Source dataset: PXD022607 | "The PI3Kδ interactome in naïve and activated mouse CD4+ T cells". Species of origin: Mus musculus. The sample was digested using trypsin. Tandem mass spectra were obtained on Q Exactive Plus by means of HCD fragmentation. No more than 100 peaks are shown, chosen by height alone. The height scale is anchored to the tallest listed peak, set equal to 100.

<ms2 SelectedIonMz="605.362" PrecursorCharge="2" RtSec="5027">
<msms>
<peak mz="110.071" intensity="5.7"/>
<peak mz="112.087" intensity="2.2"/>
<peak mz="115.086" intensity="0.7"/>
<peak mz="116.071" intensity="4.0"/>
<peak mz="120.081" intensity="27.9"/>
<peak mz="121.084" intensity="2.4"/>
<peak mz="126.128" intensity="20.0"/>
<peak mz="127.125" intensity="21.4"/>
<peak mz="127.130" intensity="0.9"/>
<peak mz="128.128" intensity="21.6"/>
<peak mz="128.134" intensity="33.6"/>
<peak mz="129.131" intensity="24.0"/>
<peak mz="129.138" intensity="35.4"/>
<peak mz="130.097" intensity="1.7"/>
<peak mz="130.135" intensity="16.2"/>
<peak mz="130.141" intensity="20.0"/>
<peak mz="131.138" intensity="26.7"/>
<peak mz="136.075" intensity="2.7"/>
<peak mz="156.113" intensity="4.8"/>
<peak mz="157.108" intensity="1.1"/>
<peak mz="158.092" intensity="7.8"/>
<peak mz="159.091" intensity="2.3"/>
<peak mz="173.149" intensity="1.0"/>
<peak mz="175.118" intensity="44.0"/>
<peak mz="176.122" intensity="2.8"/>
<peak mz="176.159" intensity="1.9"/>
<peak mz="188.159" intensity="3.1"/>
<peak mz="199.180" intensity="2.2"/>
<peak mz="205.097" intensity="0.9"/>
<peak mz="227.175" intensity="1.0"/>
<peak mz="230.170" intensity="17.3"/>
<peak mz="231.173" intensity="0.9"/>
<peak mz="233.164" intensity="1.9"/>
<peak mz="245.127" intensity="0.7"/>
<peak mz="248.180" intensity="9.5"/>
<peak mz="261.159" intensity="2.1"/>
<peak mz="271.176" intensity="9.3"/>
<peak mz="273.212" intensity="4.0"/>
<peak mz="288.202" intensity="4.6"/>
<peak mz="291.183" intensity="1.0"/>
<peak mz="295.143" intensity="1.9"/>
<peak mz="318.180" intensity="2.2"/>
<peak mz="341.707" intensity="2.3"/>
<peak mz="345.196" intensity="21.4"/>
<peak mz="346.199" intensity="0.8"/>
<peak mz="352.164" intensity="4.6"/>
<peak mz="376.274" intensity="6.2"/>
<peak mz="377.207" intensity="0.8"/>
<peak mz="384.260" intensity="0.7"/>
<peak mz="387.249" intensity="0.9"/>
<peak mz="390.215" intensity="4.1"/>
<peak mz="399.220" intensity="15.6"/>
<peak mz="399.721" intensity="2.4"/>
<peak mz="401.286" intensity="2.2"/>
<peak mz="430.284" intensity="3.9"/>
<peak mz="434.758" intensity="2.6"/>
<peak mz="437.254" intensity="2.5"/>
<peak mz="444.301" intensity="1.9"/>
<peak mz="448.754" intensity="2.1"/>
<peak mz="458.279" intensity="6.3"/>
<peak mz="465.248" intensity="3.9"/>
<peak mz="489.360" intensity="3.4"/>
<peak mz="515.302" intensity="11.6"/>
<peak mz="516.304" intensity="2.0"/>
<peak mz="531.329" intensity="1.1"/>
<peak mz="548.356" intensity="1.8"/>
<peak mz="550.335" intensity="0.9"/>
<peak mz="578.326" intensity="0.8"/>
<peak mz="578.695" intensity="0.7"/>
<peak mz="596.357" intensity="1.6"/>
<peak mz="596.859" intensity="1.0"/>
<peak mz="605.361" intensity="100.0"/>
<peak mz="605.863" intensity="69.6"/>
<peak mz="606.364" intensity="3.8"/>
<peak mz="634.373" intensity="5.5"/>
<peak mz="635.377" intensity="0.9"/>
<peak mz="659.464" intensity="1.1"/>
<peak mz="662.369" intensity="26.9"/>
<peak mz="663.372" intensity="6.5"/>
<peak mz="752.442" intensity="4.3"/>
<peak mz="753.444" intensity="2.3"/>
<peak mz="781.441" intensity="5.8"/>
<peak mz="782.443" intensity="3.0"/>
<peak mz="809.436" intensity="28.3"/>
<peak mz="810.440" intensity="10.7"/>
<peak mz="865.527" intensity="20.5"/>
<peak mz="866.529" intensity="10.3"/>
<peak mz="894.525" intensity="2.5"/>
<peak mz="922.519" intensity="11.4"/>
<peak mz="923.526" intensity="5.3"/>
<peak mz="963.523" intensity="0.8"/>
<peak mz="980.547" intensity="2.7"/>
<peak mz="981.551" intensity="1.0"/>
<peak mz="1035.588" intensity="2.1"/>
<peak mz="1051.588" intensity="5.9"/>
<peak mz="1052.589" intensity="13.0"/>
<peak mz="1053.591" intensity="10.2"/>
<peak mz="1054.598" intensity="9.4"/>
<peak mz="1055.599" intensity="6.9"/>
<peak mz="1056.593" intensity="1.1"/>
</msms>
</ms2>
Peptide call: (+229.16)-DIGFFIIR
Posterior probability: 99%
Competing matches: none in contention
PTMs: a TMT 6/10/11-plex tag on the N-terminus | Monoisotopic mass: 1208.7120 Da | Matched intensity: 84% | Cleavages seen: 7 of 7 | Order taken from the database: none
Peak identities: 112.087 = immonium R-NH3, 120.081 = immonium F, 121.084 = immonium F+i, 126.128 = reporter ion, 127.125 = reporter ion, 127.130 = reporter ion, 128.128 = reporter ion, 128.134 = reporter ion, 129.131 = reporter ion, 129.138 = reporter ion, 130.135 = reporter ion, 130.141 = reporter ion, 131.138 = reporter ion, 157.108 = y1-H2O, 158.092 = y1-NH3, 175.118 = y1, 176.122 = y1+i, 199.180 = II-CO internal, 205.097 = GF internal, 227.175 = II internal, 230.170 = intact tag, 231.173 = intact tag+i, 233.164 = FI-CO internal, 261.159 = FI internal, 271.176 = y2-NH3, 288.202 = y2, 295.143 = FF internal, 318.180 = IGF internal, 345.196 = b1, 346.199 = b1+i, 352.164 = GFF internal, 384.260 = y3-NH3, 401.286 = y3, 430.284 = a2, 458.279 = b2, 465.248 = IGFF internal, 515.302 = b3, 516.304 = b3+i, 531.329 = y4-NH3, 548.356 = y4, 596.357 = p-H2O(2+), 596.859 = p-H2O(2+)+i, 605.361 = p(2+), 605.863 = p(2+)+i, 606.364 = p(2+)+2i, 634.373 = a4, 635.377 = a4+i, 662.369 = b4, 663.372 = b4+i, 752.442 = y6, 753.444 = y6+i, 781.441 = a5, 782.443 = a5+i, 809.436 = b5, 810.440 = b5+i, 865.527 = y7, 866.529 = y7+i, 894.525 = a6, 922.519 = b6, 923.526 = b6+i